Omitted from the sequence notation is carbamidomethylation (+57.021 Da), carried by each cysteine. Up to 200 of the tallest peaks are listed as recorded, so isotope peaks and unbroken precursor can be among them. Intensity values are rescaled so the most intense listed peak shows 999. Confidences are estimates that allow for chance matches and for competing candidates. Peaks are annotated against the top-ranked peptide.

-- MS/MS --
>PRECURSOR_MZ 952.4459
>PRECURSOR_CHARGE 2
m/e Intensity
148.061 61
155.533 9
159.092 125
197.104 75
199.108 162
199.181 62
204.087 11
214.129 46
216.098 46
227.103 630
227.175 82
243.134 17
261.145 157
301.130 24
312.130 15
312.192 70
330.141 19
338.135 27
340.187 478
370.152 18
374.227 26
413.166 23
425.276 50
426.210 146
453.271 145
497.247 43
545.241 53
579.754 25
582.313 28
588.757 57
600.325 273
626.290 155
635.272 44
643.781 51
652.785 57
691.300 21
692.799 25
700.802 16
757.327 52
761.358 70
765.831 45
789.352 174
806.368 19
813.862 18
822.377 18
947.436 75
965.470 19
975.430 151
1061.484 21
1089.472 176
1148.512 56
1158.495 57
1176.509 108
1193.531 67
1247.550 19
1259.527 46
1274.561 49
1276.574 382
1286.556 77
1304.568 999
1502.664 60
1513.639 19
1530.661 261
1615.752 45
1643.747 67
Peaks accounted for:
b11: 1304.568
PE internal: 227.103
PEI internal: 340.187
a11: 1276.574
y5: 600.325
b13: 1530.661
b9: 1089.472
b7: 789.352
PE-28 internal: 199.108
y2: 261.145
b6: 626.290
b8: 975.430
b4: 426.210
PEIL internal: 453.271
Imm-W: 159.092
b10: 1176.509
IL internal: 227.175
b11-18: 1286.556
b2-17: 197.104
a8: 947.436
a7: 761.358
b14: 1643.747
IL-28 internal: 199.181
y1: 148.061
a13: 1502.664
b11^2+: 652.785
b10-18: 1158.495
b10^2+: 588.757
a10: 1148.512
b9^2+: 545.241
b13-17^2+: 757.327
b11-18^2+: 643.781
b2: 214.129
SQ internal: 216.098
a14: 1615.752
b13^2+: 765.831
b5: 497.247
y5-18: 582.313
y3: 374.227
b10-18^2+: 579.754
b12-17^2+: 692.799
WN internal: 301.130
PDAE internal: 413.166
a9: 1061.484
NSQ internal: 330.141
b13-17: 1513.639
b14-17^2+: 813.862
b14^2+: 822.377
y2-18: 243.134
NSQ-18 internal: 312.130
Putative peptide: GRPDAEYWNSQPEILE
Est. probability: 99%
Alternatives: none found
Formula: C84H122N22O29 | Monoisotopic mass: 1902.8748 Da | Precursor mass error: +1.3 ppm | Share of listed intensity explained: 93% | Backbone bonds with an ion: 12 of 15 | Neutral mass: 1902.877 Da | Stretches of unproven order: G1-R2, P3-D4, P12-E13

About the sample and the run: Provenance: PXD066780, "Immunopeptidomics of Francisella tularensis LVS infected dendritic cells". The samples were not digested with a protease. The instrument used was Q Exactive.